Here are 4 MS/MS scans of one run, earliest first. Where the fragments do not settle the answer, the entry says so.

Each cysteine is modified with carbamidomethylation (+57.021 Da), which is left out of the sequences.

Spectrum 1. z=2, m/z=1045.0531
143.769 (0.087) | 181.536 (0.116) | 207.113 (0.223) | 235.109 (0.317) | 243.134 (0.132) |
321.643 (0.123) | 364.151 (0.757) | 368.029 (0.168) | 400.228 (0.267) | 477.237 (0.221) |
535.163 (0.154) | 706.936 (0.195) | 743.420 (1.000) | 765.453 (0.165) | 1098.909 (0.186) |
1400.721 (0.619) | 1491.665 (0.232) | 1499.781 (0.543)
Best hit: SFELIVTDVNEVPVFPQR
Match confidence: highly likely, 90%
Observed mass: 2088.092 Da | Cleavage: one end was not made by the enzyme | Order not fixed by the main ion series: S1-F2, T7-V12, P13-F15, P16-R18
Fragment matches: 207.113 a2, 235.109 b2, 243.134 internal-EL, 364.151 b3, 400.228 y3, 477.237 b4, 743.420 y6, 1400.721 y12, 1499.781 y13

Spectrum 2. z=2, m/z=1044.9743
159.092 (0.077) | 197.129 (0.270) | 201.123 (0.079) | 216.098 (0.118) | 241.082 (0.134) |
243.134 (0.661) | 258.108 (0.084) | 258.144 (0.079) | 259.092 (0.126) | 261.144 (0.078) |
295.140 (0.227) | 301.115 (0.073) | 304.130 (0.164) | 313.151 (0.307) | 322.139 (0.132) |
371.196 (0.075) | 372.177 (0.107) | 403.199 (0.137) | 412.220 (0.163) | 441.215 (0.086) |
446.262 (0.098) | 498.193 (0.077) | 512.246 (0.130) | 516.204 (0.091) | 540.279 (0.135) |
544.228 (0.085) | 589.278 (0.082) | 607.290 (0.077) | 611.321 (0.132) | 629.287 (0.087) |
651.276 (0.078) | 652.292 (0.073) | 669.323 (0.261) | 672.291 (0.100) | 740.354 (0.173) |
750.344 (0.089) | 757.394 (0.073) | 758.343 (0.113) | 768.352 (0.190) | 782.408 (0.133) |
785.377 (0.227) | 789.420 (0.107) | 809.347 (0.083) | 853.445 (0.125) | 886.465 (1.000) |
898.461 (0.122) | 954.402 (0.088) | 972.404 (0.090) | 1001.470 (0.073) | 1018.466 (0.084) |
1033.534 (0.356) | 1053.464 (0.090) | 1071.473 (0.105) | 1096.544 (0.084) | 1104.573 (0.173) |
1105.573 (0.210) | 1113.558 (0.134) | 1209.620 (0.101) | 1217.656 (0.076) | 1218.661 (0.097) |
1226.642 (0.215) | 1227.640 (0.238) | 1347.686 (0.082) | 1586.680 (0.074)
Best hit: YGTVWSDYVGGTQGDLEEI
Match confidence: highly likely, 90%
Observed mass: 2087.934 Da | Cleavage: one end was not made by the enzyme | Order not fixed by the main ion series: Y1-T3, V4-W5, S6-D7, G10-D15, L16-E17, E18-I19
Fragment matches: 159.092 Imm-W, 216.098 internal-GGT, 243.134 y2-H2O, 258.144 internal-GTV, 261.144 y2, 301.115 internal-QGD, 304.130 b3-H2O, 322.139 b3, 372.177 y3-H2O, 403.199 b4-H2O, 589.278 b5-H2O, 607.290 b5, 785.377 y7-H2O, 809.347 b7, 954.402 b8-H2O, 972.404 b8, 1018.466 y10, 1053.464 b9-H2O, 1071.473 b9, 1586.680 b15

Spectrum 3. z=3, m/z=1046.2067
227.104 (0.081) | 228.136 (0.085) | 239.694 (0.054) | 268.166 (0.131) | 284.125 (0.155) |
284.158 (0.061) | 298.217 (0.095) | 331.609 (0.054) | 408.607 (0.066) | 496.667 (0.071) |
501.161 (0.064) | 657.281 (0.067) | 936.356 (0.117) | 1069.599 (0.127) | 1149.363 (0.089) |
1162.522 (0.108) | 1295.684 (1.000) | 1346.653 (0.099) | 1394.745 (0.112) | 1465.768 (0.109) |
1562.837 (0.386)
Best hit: LNEN[Deamidated]GYEDIIIAIDPAVPEDTTIIEHIK
Match confidence: more likely than not, 75%
Alternative assignments: LN[Deamidated]ENGYEDIIIAIDPAVPEDTTIIEHIK, less likely, 5%
These differ only in where the modification sits.
Observed mass: 3135.598 Da
Fragment matches, assuming the first: 227.104 internal-PE, 228.136 b2, 268.166 internal-PAV, 284.125 internal-DPA, 936.356 b8, 1069.599 y9, 1162.522 b10, 1295.684 y11, 1346.653 b12, 1394.745 y12, 1465.768 y13, 1562.837 y14

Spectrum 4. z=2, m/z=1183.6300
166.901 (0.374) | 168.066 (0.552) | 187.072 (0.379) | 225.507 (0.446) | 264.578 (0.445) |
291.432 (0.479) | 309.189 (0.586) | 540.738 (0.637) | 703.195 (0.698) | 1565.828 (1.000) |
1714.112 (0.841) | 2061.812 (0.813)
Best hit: none found
Observed mass: 2365.245 Da

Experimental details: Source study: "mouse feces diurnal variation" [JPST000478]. The sample analysed here came from Mus musculus. The study examines diurnal variation of the mouse fecal metaproteome. Feces were collected at several time points of the day (T1–T3) on several days (D1–D3), apparently from several mice, and analysed by shotgun proteomics. Fecal metaproteome; shotgun LC-MS/MS on a Q Exactive. Digestion protease: trypsin. Tandem mass spectra were obtained on Q Exactive.